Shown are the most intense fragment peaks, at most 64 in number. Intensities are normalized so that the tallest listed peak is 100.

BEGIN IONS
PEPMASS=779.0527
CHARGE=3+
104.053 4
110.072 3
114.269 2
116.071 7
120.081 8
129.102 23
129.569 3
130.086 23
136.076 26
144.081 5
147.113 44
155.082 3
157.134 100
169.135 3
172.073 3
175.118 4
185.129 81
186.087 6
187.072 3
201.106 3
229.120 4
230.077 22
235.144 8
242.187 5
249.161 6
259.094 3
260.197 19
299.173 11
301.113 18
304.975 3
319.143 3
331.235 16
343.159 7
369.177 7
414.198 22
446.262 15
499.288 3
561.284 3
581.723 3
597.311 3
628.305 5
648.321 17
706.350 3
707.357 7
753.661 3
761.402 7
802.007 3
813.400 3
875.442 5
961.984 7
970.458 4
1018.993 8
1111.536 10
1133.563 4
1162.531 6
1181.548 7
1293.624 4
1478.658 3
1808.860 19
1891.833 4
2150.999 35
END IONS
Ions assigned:
129.102 y1-H2O
130.086 y1-NH3
136.076 imm(Y)
147.113 y1
157.134 a2
185.129 b2
186.087 internal AN
187.072 internal DA
229.120 internal DI
230.077 internal ND
242.187 y2-H2O
260.197 y2
299.173 b3
301.113 internal AND
331.235 y3
343.159 internal NDI
414.198 b4
446.262 y4
561.284 y5
648.321 y6
761.402 y7
875.442 y8
1018.993 y18(2+)
1111.536 y20(2+)
1181.548 y10
1808.860 y16
2150.999 y19
Peptide call: IANDIDAIRGDYE[Methyl]NLSDDALK
Assignment confidence: 0.30
Other contenders: IANDIDAIR[Methyl]GDYENLSDDALK (0.20); IANDID[Methyl]AIRGDYENLSDDALK (0.20); IANDIDAIRGD[Methyl]YENLSDDALK (0.15); something else (0.15)
Positional isomers that this scan does not fully resolve.

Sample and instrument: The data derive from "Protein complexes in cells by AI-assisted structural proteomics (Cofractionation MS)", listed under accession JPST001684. The sample was obtained from Bacillus subtilis subsp. subtilis str. 168. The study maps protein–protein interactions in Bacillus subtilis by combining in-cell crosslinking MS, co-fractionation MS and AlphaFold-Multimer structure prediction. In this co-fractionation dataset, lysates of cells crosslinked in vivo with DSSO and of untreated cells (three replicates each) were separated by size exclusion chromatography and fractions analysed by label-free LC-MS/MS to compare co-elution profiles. Conditions of this sample: strain: 168. Cleaved with trypsin. MS instrument: Q Exactive.